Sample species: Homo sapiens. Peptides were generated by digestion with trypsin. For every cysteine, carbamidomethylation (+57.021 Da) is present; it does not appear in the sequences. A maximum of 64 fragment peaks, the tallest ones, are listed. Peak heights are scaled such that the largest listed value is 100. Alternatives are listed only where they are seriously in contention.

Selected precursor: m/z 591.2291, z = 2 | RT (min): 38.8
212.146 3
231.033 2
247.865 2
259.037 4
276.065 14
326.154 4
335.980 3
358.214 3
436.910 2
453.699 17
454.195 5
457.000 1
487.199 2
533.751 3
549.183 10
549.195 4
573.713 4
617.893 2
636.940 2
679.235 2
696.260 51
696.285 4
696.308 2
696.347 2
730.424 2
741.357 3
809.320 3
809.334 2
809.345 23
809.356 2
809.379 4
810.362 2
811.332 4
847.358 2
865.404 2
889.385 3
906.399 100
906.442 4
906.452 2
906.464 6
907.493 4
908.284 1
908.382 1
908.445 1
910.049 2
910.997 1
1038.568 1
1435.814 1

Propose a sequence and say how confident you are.
DCPIFY(+79.97)MR - secure

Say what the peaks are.
276.07 is b2, 358.21 is internal-PIF, 453.70 is y6^2+, 549.20 is y3, 679.24 is y4-NH3, 696.26 is y4, 809.35 is y5, 889.39 is y6-NH3, 906.40 is y6

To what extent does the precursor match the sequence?
Using the theoretical m/z of 591.2296, one obtains an error of -0.9 ppm.